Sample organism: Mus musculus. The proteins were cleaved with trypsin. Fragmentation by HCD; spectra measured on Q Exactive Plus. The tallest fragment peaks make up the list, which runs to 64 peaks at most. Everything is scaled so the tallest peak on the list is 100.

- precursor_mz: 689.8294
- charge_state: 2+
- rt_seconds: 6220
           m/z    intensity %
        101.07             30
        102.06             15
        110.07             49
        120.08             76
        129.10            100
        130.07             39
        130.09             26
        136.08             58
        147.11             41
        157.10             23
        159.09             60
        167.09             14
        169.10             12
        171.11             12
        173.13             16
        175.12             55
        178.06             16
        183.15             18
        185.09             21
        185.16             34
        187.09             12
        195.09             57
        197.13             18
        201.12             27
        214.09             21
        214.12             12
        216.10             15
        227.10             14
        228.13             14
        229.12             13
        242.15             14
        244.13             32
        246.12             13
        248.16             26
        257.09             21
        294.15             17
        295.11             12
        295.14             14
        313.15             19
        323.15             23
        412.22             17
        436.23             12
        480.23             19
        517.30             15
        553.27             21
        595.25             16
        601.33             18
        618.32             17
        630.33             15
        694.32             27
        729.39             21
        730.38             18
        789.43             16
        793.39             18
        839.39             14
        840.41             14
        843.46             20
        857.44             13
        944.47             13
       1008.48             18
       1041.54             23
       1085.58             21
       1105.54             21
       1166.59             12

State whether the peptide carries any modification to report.
The answer is yes: oxidation on M10.

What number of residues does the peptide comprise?
Residue count: 11.

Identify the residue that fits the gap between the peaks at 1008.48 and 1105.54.
Delta = 97.06; match: proline (P) (residue mass 97.05).

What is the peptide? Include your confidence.
WSPSQVVDWM[Oxidation]K [high, 99%]

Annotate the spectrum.
101.07 = imm. Q; 129.10 = y(1)-H2O; 130.09 = y(1)-NH3; 147.11 = y(1); 159.09 = imm. W; 246.12 = a(2); 294.15 = y(2); 480.23 = y(3); 553.27 = y(9)++; 595.25 = y(4); 630.33 = y(5)-CH4SO; 694.32 = y(5); 729.39 = y(6)-CH4SO; 793.39 = y(6); 944.47 = y(8)-CH4SO; 1008.48 = y(8); 1041.54 = y(9)-CH4SO; 1105.54 = y(9)